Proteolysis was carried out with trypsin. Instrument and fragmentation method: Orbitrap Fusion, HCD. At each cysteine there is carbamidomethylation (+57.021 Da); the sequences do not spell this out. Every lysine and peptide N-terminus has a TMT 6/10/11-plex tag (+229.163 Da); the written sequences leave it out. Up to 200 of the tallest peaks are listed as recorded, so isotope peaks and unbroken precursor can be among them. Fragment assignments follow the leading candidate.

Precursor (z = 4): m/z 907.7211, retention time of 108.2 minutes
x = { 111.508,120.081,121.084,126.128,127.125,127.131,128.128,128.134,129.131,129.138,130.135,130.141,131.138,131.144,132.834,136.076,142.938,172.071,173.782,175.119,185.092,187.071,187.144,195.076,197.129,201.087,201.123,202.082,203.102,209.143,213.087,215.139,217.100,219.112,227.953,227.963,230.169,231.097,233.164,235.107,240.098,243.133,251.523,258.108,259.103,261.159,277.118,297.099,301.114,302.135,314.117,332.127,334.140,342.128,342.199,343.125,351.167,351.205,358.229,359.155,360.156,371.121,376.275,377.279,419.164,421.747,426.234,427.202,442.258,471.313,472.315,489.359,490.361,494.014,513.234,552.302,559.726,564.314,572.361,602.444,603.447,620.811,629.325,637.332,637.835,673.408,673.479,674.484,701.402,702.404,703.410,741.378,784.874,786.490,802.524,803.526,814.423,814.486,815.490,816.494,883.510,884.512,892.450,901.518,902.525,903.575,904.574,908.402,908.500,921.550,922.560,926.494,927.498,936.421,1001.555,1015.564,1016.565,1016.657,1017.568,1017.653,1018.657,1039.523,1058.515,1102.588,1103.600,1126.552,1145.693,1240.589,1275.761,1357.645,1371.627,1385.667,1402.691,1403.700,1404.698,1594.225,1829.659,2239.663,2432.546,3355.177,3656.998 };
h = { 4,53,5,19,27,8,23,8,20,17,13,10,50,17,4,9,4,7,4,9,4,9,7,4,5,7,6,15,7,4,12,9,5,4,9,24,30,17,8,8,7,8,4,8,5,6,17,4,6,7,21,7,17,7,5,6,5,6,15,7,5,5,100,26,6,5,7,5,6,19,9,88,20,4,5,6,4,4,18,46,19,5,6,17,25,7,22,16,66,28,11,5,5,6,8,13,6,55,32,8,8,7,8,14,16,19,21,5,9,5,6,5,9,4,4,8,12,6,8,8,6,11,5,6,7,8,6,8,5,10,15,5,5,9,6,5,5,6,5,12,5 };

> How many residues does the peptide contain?
28 residues.

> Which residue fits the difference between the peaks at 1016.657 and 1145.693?
Measured gap 129.036 versus residue mass 129.043: a match to glutamate (E).

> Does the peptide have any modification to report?
Negative.

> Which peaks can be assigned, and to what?
376.275 is y1 +K, 489.359 is y2 +L, 602.444 is y3 +L, 673.479 is y4 +A, 802.524 is y5 +E, 903.575 is y6 +T, 1016.657 is y7 +L, 1145.693 is y8 +E, 358.229 is b1 +Q, 471.313 is b2 +I, 572.361 is b3 +T, 701.402 is b4 +E, 814.486 is b5 +L, 901.518 is b6 +S, 1015.564 is b7 +N, 1102.588 is b8 +S, 1402.691 is b11 +NGE, 883.510 is b6-H2O, 1385.667 is b11-NH3, 673.408 is a4, 786.490 is a5, 172.071 is NG internal, 187.071 is GE internal, 187.144 is IT-CO internal, 197.129 is IT-H2O internal, 201.087 is EA internal, 201.123 is LS internal, 202.082 is SN internal, 203.102 is TE-CO internal, 213.087 is TE-H2O internal, 215.139 is IT internal, 219.112 is FA internal, 231.097 is TE internal, 233.164 is LF-CO internal, 240.098 is EQ-H2O internal, 243.133 is EL internal, 258.108 is EQ internal, 259.103 is SNG internal, 261.159 is LF internal, 277.118 is FE internal, 301.114 is NGE internal, 302.135 is TEA internal, 334.140 is FAD internal, 359.155 is TEQ internal, 120.081 is imm(F), 230.169 is intact tag, 126.128 is tag reporter, 127.125 is tag reporter, 127.131 is tag reporter, 128.128 is tag reporter, 128.134 is tag reporter, 129.131 is tag reporter, 129.138 is tag reporter, 130.135 is tag reporter, 130.141 is tag reporter, 131.138 is tag reporter, 131.144 is tag reporter, 121.084 is imm(F) isotope, 377.279 is y1 isotope, 472.315 is b2 isotope, 490.361 is y2 isotope, 603.447 is y3 isotope, 674.484 is y4 isotope, 702.404 is b4 isotope, 703.410 is b4 2nd isotope, 815.490 is b5 isotope, 816.494 is b5 2nd isotope, 884.512 is b6-H2O isotope, 904.574 is y6 isotope, 1103.600 is b8 isotope, 1403.700 is b11 isotope, 1404.698 is b11 2nd isotope

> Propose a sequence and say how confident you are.
QITELSNSNGELFADFETEQELTEALLK, very high